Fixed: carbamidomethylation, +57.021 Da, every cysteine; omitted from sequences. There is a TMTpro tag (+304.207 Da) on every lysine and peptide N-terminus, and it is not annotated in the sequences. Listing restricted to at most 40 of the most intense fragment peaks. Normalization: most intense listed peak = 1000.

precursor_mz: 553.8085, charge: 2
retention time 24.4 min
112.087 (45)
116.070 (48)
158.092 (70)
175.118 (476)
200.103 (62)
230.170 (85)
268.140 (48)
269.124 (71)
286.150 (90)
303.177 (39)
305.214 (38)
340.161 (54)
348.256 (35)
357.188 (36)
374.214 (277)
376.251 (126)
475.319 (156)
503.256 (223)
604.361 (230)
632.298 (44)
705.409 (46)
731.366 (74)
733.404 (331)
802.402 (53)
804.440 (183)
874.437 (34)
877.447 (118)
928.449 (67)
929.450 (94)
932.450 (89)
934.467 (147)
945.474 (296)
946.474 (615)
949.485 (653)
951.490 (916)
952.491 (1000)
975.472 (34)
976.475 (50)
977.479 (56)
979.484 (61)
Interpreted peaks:
* 112.09 = imm(R-NH3)
* 158.09 = y1-NH3
* 175.12 = y1
* 286.15 = y2-NH3
* 303.18 = y2
* 305.21 = whole tag
* 348.26 = a1
* 357.19 = y3-NH3
* 374.21 = y3
* 376.25 = b1
* 503.26 = y4
* 604.36 = b3
* 705.41 = a4
* 731.37 = y6
* 733.40 = b4
* 804.44 = b5
Peptide matches:
1) ADLEAQR | 0.98
Mods: only the fixed ones
Precursor error: -2.5 ppm
Intensity explained: 32%
Bond coverage: 5 of 6
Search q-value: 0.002
Taxon: Homo sapiens

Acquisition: Organism of origin: Homo sapiens. The protease used was trypsin. Spectra were recorded on Orbitrap Exploris 480 using HCD fragmentation.